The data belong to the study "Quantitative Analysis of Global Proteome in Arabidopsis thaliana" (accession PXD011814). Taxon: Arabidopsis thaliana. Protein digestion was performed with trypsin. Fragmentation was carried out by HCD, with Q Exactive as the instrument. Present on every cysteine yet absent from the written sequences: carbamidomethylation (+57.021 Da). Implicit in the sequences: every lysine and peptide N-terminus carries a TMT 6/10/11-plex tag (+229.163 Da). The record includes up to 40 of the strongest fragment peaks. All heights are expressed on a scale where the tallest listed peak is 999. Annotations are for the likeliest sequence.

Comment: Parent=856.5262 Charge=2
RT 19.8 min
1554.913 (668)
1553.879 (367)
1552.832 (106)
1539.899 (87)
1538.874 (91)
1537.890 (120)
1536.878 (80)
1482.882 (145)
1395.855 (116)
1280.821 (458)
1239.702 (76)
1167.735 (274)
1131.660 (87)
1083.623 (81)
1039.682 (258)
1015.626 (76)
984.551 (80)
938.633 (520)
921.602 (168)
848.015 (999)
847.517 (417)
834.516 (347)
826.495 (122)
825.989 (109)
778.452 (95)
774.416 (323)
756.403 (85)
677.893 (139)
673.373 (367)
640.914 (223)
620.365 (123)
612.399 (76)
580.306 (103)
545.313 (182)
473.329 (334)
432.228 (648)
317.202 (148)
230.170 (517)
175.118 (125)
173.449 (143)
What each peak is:
  848.015 p-NH3++
  432.228 b_2
  938.633 y_6
  230.170 tag ion
  1280.821 y_9
  847.517 p-H2O++
  673.373 b_4
  473.329 y_2
  774.416 b_5
  1167.735 y_8
  1039.682 y_7
  640.914 y_9++
  545.313 b_3
  921.602 y_6-NH3
  317.202 b_1
  620.365 b_9++
  1395.855 y_10
  756.403 b_5-H2O
  1083.623 b_8
  984.551 b_7
  612.399 y_3-NH3
Best hit: SDLQTPLVRPK 99%
Modifications: only the fixed ones
Elemental formula: C71[13C]8H136N18[15N]2O21
Error: -1.1 ppm
Share of listed intensity explained: 67%
Bond coverage: 8 of 10
Source protein: Delta(24)-sterol reductase (DIM, Q39085)
Taxon: Arabidopsis thaliana
Neutral mass: 1711.038 Da